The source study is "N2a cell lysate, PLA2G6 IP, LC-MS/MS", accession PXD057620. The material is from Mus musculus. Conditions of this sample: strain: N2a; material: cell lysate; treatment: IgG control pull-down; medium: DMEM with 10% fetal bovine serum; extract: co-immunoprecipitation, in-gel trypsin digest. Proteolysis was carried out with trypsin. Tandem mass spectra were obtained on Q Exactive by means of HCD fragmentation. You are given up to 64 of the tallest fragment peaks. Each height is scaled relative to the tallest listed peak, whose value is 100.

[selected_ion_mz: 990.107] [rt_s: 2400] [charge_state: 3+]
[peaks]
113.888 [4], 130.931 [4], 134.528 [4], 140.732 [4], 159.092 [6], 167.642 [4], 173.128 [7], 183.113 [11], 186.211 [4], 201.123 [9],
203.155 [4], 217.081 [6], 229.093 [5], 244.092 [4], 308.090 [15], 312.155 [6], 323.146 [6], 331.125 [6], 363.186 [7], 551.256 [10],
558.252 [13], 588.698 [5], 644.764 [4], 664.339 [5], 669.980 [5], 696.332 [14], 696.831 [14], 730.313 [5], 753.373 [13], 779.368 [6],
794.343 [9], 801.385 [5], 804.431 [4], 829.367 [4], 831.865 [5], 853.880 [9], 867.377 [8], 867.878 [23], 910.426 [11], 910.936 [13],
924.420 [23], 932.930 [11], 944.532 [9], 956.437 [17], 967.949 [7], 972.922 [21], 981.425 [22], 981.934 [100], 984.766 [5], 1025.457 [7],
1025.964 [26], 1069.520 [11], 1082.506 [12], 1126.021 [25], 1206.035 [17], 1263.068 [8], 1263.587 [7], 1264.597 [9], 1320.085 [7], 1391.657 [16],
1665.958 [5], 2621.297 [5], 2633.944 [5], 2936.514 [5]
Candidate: unassigned
Measured neutral mass: 2967.299 Da